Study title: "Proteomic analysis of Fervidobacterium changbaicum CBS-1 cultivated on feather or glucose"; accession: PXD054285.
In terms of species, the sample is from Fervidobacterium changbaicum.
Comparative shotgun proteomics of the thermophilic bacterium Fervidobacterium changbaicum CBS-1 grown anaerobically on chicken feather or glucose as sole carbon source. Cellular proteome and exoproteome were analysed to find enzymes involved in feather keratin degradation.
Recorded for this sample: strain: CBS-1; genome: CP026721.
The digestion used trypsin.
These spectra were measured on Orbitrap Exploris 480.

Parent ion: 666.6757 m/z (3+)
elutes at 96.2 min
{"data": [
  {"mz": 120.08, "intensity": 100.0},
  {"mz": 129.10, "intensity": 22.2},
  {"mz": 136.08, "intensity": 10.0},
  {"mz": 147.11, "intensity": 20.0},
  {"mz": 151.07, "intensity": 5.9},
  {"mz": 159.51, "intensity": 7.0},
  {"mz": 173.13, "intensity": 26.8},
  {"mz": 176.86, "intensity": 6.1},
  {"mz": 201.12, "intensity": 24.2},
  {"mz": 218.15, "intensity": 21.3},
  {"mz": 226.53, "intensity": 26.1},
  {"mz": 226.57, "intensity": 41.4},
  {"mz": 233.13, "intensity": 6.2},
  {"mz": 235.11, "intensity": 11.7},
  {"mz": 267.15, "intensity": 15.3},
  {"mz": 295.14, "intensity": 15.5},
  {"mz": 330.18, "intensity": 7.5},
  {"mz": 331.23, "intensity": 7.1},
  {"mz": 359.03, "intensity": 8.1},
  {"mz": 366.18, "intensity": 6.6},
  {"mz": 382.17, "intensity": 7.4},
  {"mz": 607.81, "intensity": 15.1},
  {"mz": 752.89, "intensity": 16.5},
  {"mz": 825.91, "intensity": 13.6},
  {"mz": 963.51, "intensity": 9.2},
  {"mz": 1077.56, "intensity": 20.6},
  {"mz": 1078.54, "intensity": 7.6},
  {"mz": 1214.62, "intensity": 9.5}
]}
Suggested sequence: LSFFFAAHNNFLEEIAK, 0.99
Chemical formula: C96H136N22O25; Monoisotopic mass: 1997.0047 Da; Precursor mass error: +0.3 ppm; Bond coverage: 8 of 16; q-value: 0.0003; Protein match: Methylmalonyl-CoA mutase (CBS1_07760, A0ABX5QT30); Residues: 278-294; Observed mass: 1997.005 Da; Order not fixed by the main ion series: L1-S2, F4-A7, N10-E14
Labelled peaks:
imm. F	120.08
y1-H2O	129.10
y1	147.11
a2	173.13
b2	201.12
y2	218.15
int SF	235.11
int FF-CO	267.15
int FF	295.14
b3-H2O	330.18
y3	331.23
y10 2+	607.81
y14 2+	825.91
y8	963.51
y9	1077.56
y10	1214.62